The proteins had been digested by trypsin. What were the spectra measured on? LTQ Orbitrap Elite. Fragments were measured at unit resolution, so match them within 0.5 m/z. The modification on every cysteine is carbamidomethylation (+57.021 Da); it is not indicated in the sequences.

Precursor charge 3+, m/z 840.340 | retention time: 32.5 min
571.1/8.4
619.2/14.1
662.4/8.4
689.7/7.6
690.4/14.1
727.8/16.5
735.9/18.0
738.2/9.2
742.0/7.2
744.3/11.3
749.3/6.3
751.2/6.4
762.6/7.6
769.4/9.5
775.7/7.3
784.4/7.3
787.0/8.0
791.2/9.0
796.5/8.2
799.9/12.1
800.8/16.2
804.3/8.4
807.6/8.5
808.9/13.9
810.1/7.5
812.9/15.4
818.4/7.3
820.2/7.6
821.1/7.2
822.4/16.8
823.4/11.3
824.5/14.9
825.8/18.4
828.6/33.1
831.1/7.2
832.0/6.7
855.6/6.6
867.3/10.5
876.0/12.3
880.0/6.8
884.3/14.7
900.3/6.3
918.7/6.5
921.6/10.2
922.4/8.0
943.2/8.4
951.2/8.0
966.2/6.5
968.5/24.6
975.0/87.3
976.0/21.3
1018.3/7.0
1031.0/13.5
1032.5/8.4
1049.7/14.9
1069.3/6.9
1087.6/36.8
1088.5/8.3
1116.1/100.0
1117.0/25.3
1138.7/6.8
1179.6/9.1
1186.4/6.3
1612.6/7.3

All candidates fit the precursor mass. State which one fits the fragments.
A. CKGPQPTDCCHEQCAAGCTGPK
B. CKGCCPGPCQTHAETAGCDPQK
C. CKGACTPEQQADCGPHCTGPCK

A: CKGPQPTDCCHEQCAAGCTGPK. b and y ions matched to peaks: 19 for A, 7 for B and 8 for C.

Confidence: 99%
Interpreted peaks:
b5	571.1
y6	619.2
b11-18^2	662.4
y7	690.4
b12^2	735.9
y13^2	738.2
y8-17 or y20^3	744.3
b7-18	751.2
b7	769.4
y21^3	787.0
b13^2	799.9
y14^2	818.4
y15^2	876.0
b14^2	880.0
b8	884.3
y9	921.6
b16^2	951.2
y17^2	975.0
y10-17	1032.5
y19^2	1087.6
y20^2	1116.1
b20^2	1138.7
b10-18	1186.4